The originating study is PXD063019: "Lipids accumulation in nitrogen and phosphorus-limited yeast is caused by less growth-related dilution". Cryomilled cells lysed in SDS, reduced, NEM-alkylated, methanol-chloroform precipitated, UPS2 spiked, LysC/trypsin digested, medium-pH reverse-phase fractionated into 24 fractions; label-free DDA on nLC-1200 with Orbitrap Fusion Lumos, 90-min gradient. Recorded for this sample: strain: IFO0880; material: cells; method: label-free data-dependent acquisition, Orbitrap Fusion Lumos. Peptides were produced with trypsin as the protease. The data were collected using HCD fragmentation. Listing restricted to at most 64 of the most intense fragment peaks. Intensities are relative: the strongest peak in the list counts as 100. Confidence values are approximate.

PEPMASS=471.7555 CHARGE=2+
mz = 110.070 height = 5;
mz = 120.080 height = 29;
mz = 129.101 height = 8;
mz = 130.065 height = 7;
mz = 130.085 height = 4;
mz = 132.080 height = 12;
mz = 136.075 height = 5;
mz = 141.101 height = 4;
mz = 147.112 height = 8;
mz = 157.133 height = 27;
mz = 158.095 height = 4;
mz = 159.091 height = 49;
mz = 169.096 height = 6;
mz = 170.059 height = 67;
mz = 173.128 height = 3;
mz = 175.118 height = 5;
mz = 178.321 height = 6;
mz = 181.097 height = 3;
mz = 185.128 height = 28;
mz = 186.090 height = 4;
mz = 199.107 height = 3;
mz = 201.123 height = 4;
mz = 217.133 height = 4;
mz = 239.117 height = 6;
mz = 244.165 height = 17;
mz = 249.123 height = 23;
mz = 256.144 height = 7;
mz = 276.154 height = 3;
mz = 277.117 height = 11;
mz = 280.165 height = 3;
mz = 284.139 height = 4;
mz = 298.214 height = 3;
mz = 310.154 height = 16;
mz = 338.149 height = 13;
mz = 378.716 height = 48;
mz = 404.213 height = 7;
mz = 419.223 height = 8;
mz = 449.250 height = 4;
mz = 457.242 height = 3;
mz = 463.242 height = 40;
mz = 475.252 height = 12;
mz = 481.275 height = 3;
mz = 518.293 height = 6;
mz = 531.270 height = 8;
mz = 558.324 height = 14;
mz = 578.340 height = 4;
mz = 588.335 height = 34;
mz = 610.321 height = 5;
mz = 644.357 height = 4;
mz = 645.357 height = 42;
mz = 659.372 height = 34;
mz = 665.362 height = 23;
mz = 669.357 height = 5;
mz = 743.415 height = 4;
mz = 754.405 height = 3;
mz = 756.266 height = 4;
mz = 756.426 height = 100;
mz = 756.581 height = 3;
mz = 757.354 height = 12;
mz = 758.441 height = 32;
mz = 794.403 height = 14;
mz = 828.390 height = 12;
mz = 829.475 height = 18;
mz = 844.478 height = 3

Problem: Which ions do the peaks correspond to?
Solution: y7 756.426, immonium W 159.091, y7++ 378.716, precursor-NH3++ 463.242, y5 588.335, y6 659.372, y4 475.252, y1-H2O 129.101, y1 147.112, a2 256.144, y3 404.213, internal PALAQE 610.321, y1-NH3 130.085, b2 284.139, internal PALAQ 481.275, y4-H2O 457.242, y2 276.154

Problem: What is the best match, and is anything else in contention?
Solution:
#1 WPALAQEK - 99%

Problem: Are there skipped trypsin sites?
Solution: No.